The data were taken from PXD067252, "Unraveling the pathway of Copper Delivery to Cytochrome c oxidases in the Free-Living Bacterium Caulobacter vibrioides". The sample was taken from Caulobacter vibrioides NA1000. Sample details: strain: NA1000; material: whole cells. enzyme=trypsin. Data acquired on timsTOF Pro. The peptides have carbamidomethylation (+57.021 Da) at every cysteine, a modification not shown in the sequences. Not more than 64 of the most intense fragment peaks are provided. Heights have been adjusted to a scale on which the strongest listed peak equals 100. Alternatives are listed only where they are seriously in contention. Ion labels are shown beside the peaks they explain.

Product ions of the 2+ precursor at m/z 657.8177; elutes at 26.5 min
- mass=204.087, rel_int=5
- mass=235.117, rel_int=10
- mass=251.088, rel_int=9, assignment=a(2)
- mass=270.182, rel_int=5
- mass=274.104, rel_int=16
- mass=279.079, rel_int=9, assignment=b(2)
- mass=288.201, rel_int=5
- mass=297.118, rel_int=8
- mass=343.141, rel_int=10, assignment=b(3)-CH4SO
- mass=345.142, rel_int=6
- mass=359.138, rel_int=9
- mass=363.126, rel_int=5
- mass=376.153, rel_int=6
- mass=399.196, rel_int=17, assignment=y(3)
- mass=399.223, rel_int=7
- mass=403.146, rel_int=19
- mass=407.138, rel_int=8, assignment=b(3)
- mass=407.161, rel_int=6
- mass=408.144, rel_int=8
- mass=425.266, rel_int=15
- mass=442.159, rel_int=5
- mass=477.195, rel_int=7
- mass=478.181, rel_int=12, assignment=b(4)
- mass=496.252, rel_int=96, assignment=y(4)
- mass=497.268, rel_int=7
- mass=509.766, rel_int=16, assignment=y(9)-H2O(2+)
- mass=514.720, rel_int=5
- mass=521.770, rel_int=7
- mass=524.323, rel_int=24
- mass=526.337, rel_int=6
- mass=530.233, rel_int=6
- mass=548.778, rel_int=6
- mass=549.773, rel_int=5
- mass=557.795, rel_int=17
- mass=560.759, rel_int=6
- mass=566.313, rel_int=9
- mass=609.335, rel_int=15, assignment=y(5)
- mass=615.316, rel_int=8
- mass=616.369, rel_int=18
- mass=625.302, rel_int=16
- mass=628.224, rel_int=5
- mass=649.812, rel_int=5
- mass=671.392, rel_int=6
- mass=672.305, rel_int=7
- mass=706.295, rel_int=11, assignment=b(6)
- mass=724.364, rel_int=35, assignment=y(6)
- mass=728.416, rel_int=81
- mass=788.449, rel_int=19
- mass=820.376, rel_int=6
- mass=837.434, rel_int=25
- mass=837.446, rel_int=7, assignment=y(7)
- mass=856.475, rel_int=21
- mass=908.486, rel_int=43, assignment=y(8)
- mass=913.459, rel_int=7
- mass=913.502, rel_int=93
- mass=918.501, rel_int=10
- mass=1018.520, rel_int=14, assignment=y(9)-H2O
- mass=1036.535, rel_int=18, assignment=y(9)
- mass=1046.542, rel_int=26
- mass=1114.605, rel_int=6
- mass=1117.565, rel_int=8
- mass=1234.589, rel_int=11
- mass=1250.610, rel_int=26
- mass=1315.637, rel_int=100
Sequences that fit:
1. M(+15.99)MQALDIPHDK [tentative]
2. MM(+15.99)QALDIPHDK [tentative]
Source protein: 3-ketoacyl-CoA thiolase (CCNA_00075, A0A0H3C565)
Organism: Caulobacter vibrioides
Measured neutral mass: 1313.621 Da
Looks chimeric with: SDAEGQGFVHLR (2+), giving 274.104 -> b(3), 288.201 -> y(2), 403.146 -> b(4), 728.416 -> y(6), 856.475 -> y(7), 913.502 -> y(8)